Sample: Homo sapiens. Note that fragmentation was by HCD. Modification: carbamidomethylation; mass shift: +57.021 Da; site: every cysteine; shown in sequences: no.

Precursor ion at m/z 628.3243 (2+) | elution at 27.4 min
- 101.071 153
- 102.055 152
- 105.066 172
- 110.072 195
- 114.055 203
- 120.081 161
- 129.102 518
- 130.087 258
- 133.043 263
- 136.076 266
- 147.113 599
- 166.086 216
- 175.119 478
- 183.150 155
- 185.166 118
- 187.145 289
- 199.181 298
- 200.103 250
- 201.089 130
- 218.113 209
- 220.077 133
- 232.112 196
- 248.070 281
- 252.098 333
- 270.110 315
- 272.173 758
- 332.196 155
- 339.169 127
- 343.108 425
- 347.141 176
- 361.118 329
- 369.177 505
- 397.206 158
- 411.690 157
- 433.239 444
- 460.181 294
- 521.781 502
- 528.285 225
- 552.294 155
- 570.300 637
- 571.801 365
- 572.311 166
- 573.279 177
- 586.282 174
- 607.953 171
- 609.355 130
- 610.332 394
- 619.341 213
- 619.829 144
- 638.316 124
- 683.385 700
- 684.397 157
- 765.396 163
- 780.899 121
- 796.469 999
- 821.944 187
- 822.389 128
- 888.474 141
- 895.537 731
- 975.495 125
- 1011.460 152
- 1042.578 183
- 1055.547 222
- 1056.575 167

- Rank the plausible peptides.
  [Acetyl]-ASCVLLHTGQK, probability 99%

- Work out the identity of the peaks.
  y1 +K: 147.113
y3 +GQ: 332.196
y4 +T: 433.239
y5 +H: 570.300
y6 +L: 683.385
y7 +L: 796.469
y8 +V: 895.537
y9 +C: 1055.547
y9^2: 528.285
y10^2 +S: 571.801
b1 +[Acetyl]-A: 114.055
b2 +S: 201.089
b3 +C: 361.118
b4 +V: 460.181
b5 +L: 573.279
y1-18: 129.102
y1-17: 130.087
y5-18: 552.294
b3-18: 343.108
int(SC-28): 220.077
int(SC): 248.070
int(SCV): 347.141
imm. Q: 101.071
imm. H: 110.072
imm. C(cam): 133.043

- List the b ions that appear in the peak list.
  b1, b2, b3, b4 and b5.

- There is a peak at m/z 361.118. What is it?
  What appears at m/z 361.118 is b3, namely the first 3 residues (ASC), charge 1+.

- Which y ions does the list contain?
  y1, y3, y4, y5, y6, y7, y8, y9 and y10.

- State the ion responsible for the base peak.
  The ion y7 gives the peak at m/z 796.469; it corresponds to the last 7 residues (LLHTGQK), charge 1+.